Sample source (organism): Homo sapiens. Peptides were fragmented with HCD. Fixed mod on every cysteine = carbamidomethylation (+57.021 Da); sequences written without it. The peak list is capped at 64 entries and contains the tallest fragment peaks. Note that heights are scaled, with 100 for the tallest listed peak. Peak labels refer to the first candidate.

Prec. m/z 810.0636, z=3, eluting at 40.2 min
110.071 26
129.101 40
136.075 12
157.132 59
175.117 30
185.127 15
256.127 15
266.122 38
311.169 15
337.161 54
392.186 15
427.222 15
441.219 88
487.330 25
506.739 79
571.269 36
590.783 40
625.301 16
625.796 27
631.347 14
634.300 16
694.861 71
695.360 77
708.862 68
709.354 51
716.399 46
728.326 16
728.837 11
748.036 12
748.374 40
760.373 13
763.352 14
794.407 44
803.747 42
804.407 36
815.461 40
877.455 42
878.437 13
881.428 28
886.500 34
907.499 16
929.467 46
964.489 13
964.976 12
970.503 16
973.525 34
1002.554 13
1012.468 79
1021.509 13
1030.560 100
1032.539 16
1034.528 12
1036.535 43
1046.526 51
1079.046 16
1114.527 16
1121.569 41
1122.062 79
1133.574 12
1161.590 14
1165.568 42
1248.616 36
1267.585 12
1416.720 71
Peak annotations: y1 +R 175.12, y4 +ALK 487.33, y6 +ND 716.40, y7 +V 815.46, y8 +A 886.50, y9 +S 973.53, y10 +G 1030.56, y11 +M 1161.59, y12 +S 1248.62, y14 +PA 1416.72, y14^2+ 708.86, y18^2+ 929.47, y20^2+ +PH 1046.53, b3 +GAH 266.12, b4 +A 337.16, b6 +PH 571.27, b9 +PNV 881.43, b9^2+ 441.22, b10 +M 1012.47, b10^2+ 506.74, b12^2+ +PA 590.78, b13 +S 1267.59, b13^2+ 634.30, b15^2+ +MG 728.33, b13-H2O^2+ 625.30, b13-NH3^2+ 625.80, internal AL-CO 157.13, internal AL 185.13, internal PAS 256.13, internal PNV 311.17, imm. H 110.07
Assignment: GAHAPHPNVMPASMGSAVNDALKR, probability 99%
Modified residues: none | Elemental formula: C102H166N34O31S2 | Theoretical neutral mass: 2427.1900 Da | Matched intensity: 58% | Bond coverage: 14 of 23 | Protein's organism: Homo sapiens | Neutral mass: 2427.169 Da | Residues whose order the peaks leave open: G1-H3, P5-H6, P7-V9, P11-A12, N19-D20, A21-K23